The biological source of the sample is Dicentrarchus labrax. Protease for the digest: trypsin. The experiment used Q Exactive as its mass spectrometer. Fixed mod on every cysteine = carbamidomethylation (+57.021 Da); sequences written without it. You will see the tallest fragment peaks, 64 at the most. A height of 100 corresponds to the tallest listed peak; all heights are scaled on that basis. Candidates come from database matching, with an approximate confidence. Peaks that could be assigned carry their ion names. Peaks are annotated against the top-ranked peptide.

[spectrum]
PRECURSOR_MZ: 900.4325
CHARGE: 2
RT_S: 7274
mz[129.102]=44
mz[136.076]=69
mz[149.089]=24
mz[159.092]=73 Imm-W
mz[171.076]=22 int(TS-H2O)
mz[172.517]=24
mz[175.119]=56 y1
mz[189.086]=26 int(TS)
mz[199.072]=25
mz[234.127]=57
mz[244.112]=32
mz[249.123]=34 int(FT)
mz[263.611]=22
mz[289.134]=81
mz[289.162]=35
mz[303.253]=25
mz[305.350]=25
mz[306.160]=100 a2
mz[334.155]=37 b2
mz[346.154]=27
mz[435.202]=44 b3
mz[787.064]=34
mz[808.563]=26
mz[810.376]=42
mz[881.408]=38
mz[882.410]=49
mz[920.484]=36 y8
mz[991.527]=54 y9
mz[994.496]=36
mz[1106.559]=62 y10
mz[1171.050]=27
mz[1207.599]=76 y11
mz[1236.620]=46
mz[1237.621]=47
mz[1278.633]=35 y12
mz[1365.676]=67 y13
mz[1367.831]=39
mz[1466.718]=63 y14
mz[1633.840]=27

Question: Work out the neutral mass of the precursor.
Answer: Applying (m/z − 1.00728) × 2 yields 1798.850 Da.

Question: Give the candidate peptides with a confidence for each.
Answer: WFTSATDADMTLTLAR, probability 99%

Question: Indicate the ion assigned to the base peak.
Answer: The annotation at m/z 306.160 is a2, which stands for the first 2 residues (WF), charge 1+, minus CO.

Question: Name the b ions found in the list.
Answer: b2 and b3.

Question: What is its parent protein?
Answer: Acyl-CoA dehydrogenase family member 11 (A0A8C4HCT3), residues 256 to 271 (other genes whose proteins hold it: 2).